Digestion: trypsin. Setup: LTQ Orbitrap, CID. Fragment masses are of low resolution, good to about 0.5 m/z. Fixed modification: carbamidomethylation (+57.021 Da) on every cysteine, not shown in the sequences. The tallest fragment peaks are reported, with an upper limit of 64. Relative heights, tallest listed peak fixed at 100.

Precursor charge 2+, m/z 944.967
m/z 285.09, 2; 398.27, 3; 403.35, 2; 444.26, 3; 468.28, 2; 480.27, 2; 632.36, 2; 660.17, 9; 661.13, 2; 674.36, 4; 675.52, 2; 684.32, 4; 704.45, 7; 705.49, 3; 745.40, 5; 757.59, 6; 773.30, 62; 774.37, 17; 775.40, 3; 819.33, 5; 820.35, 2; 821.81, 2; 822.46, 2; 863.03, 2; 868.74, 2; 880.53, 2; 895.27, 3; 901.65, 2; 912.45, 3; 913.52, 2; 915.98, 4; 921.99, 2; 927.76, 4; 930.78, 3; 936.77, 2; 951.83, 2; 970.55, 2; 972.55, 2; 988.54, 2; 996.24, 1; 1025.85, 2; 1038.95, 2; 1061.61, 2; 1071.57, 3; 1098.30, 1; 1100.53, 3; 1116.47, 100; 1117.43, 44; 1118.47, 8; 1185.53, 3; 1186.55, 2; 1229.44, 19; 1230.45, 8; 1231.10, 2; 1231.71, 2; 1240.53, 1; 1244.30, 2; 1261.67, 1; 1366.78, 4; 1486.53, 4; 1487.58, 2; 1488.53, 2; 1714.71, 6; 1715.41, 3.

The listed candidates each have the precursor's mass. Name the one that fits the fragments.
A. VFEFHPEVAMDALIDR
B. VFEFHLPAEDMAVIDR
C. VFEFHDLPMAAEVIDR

B

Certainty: 99%
Explained peaks: y3 = 403.35 | a5 = 632.36 | b5 = 660.17 | b5 isotope = 661.13 | y6 = 704.45 | y6 isotope = 705.49 | a6 = 745.40 | y13^2 = 757.59 | b6 = 773.30 | b6 isotope = 774.37 | y7 = 819.33 | y7 isotope = 820.35 | y14^2 = 821.81 | y15^2 = 895.27 | y10 = 1116.47 | y10 isotope = 1117.43 | b10 = 1185.53 | b10 isotope = 1186.55 | y11 = 1229.44 | y11 isotope = 1230.45 | y12 = 1366.78 | b13 = 1486.53 | b13 isotope = 1487.58 | b15 = 1714.71